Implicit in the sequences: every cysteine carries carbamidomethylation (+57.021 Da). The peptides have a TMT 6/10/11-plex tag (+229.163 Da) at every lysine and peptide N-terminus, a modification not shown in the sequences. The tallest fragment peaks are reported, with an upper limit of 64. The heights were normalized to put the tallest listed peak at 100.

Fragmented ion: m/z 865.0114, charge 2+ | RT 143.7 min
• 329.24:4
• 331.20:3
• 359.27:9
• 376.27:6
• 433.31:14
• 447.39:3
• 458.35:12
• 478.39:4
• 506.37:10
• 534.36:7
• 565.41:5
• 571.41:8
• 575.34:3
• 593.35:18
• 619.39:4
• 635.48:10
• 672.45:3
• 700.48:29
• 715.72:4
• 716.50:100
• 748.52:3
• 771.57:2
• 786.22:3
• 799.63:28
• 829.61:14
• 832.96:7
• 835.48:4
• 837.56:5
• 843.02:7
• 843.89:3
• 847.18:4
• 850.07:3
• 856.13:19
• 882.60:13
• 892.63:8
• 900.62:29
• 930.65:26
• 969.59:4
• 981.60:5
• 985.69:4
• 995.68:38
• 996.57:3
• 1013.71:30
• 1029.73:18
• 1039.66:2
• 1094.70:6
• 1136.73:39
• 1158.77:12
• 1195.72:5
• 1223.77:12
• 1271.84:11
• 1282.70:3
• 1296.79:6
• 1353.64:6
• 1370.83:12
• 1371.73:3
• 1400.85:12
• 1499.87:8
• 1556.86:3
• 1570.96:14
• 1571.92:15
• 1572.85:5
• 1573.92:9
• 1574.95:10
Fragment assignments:
376.27  y1+
433.31  y2+
619.39  y4+
716.50  y5+
829.61  y6+
930.65  y7+
1029.73  y8+
1158.77  y9+
1271.84  y10+
1400.85  y11+
329.24  b1+
458.35  b2+
571.41  b3+
700.48  b4+
799.63  b5+
900.62  b6+
1013.71  b7+
1296.79  b10+
359.27  y1-NH3+
506.37  y8-H2O++
882.60  b6-H2O+
995.68  b7-H2O+
672.45  a4+
771.57  a5+
985.69  a7+
856.13  p-H2O++
996.57  b7-H2O+ M+1
Peptide: VELEVTLPGEGK
How sure: almost certain, 99%
Modifications: only the fixed ones
Elemental formula: C72[13C]8H135N15[15N]2O24
Theoretical neutral mass: 1728.0075 Da
Cleavages seen: 10 of 11
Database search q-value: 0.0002
From protein: Protein argonaute-2 (AGO2, Q9UKV8)
Protein positions: 113-124
Protein's organism: Homo sapiens
Residues whose order the peaks leave open: G9-E10

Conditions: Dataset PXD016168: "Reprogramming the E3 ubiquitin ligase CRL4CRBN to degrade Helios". Species: Homo sapiens. Sample details: run type: fraction series; strain: Jurkat; material: cells; health: T-cell acute lymphoblastic leukemia cell line; time: 4 hours; tmt channels: vehicle (DMSO) x3, ALV1 1 µM, ALV2 1 µM; fraction: 16. Cleavage enzyme: trypsin. Fragment spectra were generated by CID and measured on Orbitrap Fusion Lumos. Fragment tolerance: 0.5 m/z.